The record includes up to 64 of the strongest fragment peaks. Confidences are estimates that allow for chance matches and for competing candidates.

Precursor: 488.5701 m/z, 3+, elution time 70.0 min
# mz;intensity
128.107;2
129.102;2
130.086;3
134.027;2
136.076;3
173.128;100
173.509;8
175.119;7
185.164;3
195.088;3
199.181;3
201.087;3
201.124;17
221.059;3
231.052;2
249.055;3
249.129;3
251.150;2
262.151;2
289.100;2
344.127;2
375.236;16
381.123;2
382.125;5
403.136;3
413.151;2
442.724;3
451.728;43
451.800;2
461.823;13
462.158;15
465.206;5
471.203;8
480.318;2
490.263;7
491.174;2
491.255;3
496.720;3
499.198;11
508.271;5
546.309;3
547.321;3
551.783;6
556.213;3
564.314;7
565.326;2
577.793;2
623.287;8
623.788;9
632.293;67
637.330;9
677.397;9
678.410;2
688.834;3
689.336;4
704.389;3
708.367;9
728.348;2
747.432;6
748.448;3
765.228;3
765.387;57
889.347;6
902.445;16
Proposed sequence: SLC(+58.01)SLHGAFDLSR
Estimated confidence: 0.99
Mods: carboxymethylation on C3
Elemental formula: C62H98N18O21S
Monoisotopic mass: 1462.6875 Da
Error: +0.7 ppm
Intensity explained: 73%
Bonds covered: 12 of 12
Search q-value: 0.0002
Neutral mass: 1462.688 Da
Labelled peaks: {"175.12": "y1", "262.15": "y2", "375.24": "y3", "490.26": "y4", "637.33": "y5", "708.37": "y6", "765.39": "y7", "902.45": "y8", "451.73": "y8^2", "508.27": "y9^2", "551.78": "y10^2", "632.29": "y11^2", "688.83": "y12^2", "201.12": "b2", "442.72": "y8-H2O^2", "623.29": "y11-H2O^2", "344.13": "b3-H2O", "173.13": "a2", "195.09": "int HG", "221.06": "int C(+58.01)S-CO", "249.06": "int C(+58.01)S", "251.15": "int LH", "499.20": "int C(+58.01)SLH", "623.79": "y11-H2O^2+i", "689.34": "y12^2+i"}

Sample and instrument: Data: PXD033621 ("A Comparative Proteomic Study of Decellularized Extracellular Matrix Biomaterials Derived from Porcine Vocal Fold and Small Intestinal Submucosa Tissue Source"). The sample is from Sus scrofa. The sample: material: small intestinal submucosa; treatment: decellularized (commercial). Digestion enzyme: trypsin. Instrument | Orbitrap Fusion.